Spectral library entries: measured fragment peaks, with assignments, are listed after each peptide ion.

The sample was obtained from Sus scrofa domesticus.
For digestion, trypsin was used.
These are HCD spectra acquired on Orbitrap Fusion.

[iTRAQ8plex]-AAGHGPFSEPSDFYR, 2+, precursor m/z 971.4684
	110.071 20 "immonium H"
	139.087 15
	141.094 30
	143.102 37
	145.099 17
	147.110 31
	159.103 19
	163.111 14
	173.459 19
	175.119 39 "y1"
	201.180 33
	203.184 44
	205.190 19
	219.191 21
	221.195 23
	250.151 25
	293.180 16
	300.119 15 "PSD internal"
	304.224 18
	305.207 39
	362.228 18
	376.245 100 "b1"
	418.294 14
	447.281 45 "b2"
	451.310 17
	485.251 97 "y3"
	504.304 37 "b3"
	548.365 27
	613.369 44 "a4"
	641.362 37 "b4"
	698.384 28 "b5"
	784.362 78 "y6"
	935.498 14
	962.460 14 "parent-H2O(2+)"
	1244.553 28 "y10"
	1301.583 49 "y11"
	1438.631 15 "y12"
	1495.659 20 "y13"
	1566.696 18 "y14"
	1637.735 31
Probability correct: 0.99

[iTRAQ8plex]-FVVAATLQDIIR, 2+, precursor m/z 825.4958
	141.094 14
	143.102 13
	145.110 6
	147.110 14
	149.117 6
	159.104 7
	175.119 41 "y1"
	201.181 18
	203.184 22
	205.191 8
	219.191 8
	221.194 11
	244.093 7 "QD internal"
	271.177 8 "y2-NH3"
	288.204 7 "y2"
	304.225 9
	305.209 15
	357.175 9 "LQD internal"
	401.288 55 "y3"
	424.282 28 "a1"
	452.277 100 "b1"
	516.315 8 "y4"
	523.351 13 "a2"
	551.346 44 "b2"
	644.374 6 "y5"
	650.414 23 "b3"
	721.455 13 "b4"
	757.459 8 "y6"
	792.487 9 "b5"
	858.507 13 "y7"
	929.543 21 "y8"
	1000.580 45 "y9"
	1099.648 52 "y10"
	1198.717 53 "y11"
	1208.699 6
	1345.785 89
	1429.799 6
	1431.804 7
	1503.879 9
	1507.882 6
Probability correct: 0.99

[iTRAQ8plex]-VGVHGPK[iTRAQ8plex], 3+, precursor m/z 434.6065
	110.072 82 "immonium H"
	127.087 8
	139.087 21
	141.094 28
	143.101 24
	145.100 15
	145.110 8
	147.110 22
	149.117 13
	153.108 29
	157.097 26
	159.104 32
	161.111 12
	163.111 15
	175.119 29
	195.088 14
	201.180 39
	203.184 50
	205.191 28
	219.191 24
	221.194 27
	223.201 15
	274.687 8 "y2(2+)"
	303.199 10 "y3(2+)"
	305.208 39 "intact tag"
	369.254 8
	390.214 10
	404.277 33 "b1"
	418.292 10
	440.278 8
	451.314 47 "y1"
	461.298 100 "b2"
	532.372 29 "a3"
	548.367 16 "y2"
	554.307 8
	560.367 41 "b3"
	564.398 19
	605.390 16 "y3"
	667.389 8
	720.489 11
Probability correct: 0.98

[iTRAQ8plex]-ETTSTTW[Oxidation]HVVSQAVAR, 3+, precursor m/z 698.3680
	110.072 66 "immonium H"
	141.094 8
	143.101 7
	147.110 8
	175.087 60
	175.119 26 "y1"
	201.181 10
	203.184 11
	205.191 8
	209.140 18 "HV-CO internal"
	237.135 13 "HV internal"
	287.136 10 "SQA internal"
	305.207 11
	386.204 12 "VSQA internal"
	416.263 8 "y4"
	418.293 15
	434.251 34 "b1"
	451.314 8
	454.235 8
	483.778 10 "y9(2+)"
	535.299 11 "b2"
	544.323 7 "y5"
	618.334 7 "b3-H2O"
	631.354 45 "y6"
	632.807 10 "b8(2+)"
	636.346 11 "b3"
	705.367 10 "b4-H2O"
	723.380 12 "b4"
	730.422 100 "y7"
	806.416 14 "b5-H2O"
	824.426 13 "b5"
	829.491 75 "y8"
	881.453 9
	889.455 10
	907.463 33 "b6-H2O"
	925.474 23 "b6"
	966.549 39 "y9"
	978.537 10
	1109.534 11 "b7-H2O"
	1127.550 14 "b7"
Probability correct: 0.90

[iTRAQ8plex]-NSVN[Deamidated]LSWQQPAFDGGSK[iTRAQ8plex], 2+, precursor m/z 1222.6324
	139.087 23
	141.093 36
	143.101 24
	145.100 22
	147.110 36
	149.116 14
	157.097 14
	159.104 15
	173.468 58
	175.119 18
	201.181 36
	203.184 63
	205.191 34
	219.192 33
	221.194 40
	223.201 16
	305.208 28 "intact tag"
	376.246 15
	388.244 13
	406.254 17
	419.251 55 "b1"
	451.313 49 "y1"
	478.285 18 "a2"
	488.272 20 "b2-H2O"
	506.282 53 "b2"
	577.356 17 "a3"
	587.341 16 "b3-H2O"
	605.357 38 "b3"
	652.392 55 "y4"
	661.408 14
	719.371 17
	720.378 100 "b4"
	730.435 16
	767.416 15 "y5"
	833.462 25 "b5"
	914.483 12 "y6"
	920.483 21 "b6"
	997.554 13
	1082.573 43 "y8"
	1362.687 20 "b9"
Probability correct: 0.99